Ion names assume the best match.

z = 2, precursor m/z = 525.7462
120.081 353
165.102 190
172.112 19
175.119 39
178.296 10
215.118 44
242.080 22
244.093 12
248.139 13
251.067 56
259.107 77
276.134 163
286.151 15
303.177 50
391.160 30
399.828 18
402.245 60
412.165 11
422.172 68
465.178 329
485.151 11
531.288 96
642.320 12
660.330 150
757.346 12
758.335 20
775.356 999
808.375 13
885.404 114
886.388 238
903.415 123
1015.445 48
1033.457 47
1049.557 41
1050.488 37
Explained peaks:
175.119 → y1 +R
303.177 → y2 +Q
402.245 → y3 +V
531.288 → y4 +E
660.330 → y5 +E
775.356 → y6 +D
903.415 → y7 +Q
276.134 → b2 +FQ
391.160 → b3 +D
286.151 → y2-NH3
642.320 → y5-H2O
757.346 → y6-H2O
758.335 → y6-NH3
885.404 → y7-H2O
886.388 → y7-NH3
259.107 → b2-NH3
248.139 → a2
1050.488 → prec
244.093 → int. QD
120.081 → imm(F)
Suggested sequence: FQDEEVQR [0.99]
Modified residues: none | Formula: C44H67N13O17 | Precursor error: +0.1 ppm | Matched intensity: 74% | Bond coverage: 7 of 7 | Precursor neutral mass: 1049.478 Da

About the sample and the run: The digesting enzyme was trypsin. Mass spectrometer: Orbitrap Fusion Lumos. These are deconvoluted peaks, so an ion of higher charge, the precursor included, can appear at its 1+ m/z.